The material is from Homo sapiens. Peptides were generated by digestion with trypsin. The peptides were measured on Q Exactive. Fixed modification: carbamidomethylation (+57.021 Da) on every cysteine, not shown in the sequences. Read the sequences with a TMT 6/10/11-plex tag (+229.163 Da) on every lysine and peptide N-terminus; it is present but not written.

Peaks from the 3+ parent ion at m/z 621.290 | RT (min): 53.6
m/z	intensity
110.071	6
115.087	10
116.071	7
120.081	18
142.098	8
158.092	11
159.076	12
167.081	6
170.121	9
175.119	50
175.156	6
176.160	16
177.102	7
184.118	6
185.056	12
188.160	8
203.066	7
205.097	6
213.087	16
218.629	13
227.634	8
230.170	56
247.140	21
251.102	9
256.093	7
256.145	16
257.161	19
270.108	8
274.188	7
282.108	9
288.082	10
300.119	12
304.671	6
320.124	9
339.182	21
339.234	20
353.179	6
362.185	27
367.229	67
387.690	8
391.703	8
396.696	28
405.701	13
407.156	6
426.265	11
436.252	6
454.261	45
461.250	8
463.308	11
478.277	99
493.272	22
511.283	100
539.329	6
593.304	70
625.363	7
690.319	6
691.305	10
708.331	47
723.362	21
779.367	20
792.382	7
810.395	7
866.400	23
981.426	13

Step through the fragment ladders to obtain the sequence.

A neutral mass of 1860.848 Da follows from the precursor at m/z 621.290 with charge 3+.

In the y series, reading runs from the C-terminus and begins at water plus a proton (19.018):
y1 175.119: +156.101 = R
y2 274.188: +99.069 = V
y4 478.277: +204.089 = a mass that would fit F + G
y5 593.304: +115.027 = D
y6 708.331: +115.027 = perhaps D
y7 779.367: +71.036 = A
y8 866.400: +87.033 = S
y9 981.426: +115.026 = D
What is left from the last y ion to MH+: 880.43 = an unread stretch

b fragments, read from the N-terminus, starting with one proton (1.007):
b1 367.229: +366.222 = H with the terminal +229.16
b2 454.261: +87.032 = S
b3 511.283: +57.022 = G
b5 723.362: +212.079 = a mass that would fit D + P
b6 810.395: +87.033 = S

Between the cleavages of b 810.395 and y 981.426, by the precursor mass: 71.04 = A

That gives HSG(212.079 Da)SADSA(115.027 Da)D(204.089 Da)VR; these steps do not settle the rest.

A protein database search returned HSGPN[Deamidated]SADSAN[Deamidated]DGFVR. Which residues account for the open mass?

212.079 = PN[Deamidated] (calculated 212.080)
115.027 = N[Deamidated] (calculated 115.027)
204.089 = GF (calculated 204.090)
Whole peptide: calculated 1860.844 Da, measured 1860.848.

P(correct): 0.99
Assignments: 175.119 y1 | 274.188 y2 | 478.277 y4 | 593.304 y5 | 708.331 y6 | 779.367 y7 | 866.400 y8 | 981.426 y9 | 367.229 b1 | 184.118 b1++ | 454.261 b2 | 227.634 b2++ | 511.283 b3 | 256.145 b3++ | 304.671 b4++ | 723.362 b5 | 362.185 b5++ | 810.395 b6 | 405.701 b6++ | 158.092 y1-NH3 | 257.161 y2-NH3 | 461.250 y4-NH3 | 690.319 y6-H2O | 691.305 y6-NH3 | 436.252 b2-H2O | 218.629 b2-H2O++ | 493.272 b3-H2O | 247.140 b3-H2O++ | 353.179 b5-H2O++ | 792.382 b6-H2O | 396.696 b6-H2O++ | 339.234 a1 | 426.265 a2 | 159.076 SA internal | 177.102 GF-CO internal | 185.056 N[Deamidated]S-H2O internal | 203.066 N[Deamidated]S internal | 205.097 GF internal | 213.087 PN[Deamidated] internal | 270.108 GPN[Deamidated] internal | 282.108 PN[Deamidated]S-H2O internal | 288.082 N[Deamidated]DG internal | 300.119 PN[Deamidated]S internal | 320.124 DGF internal | 110.071 immonium H | 120.081 immonium F | 230.170 whole tag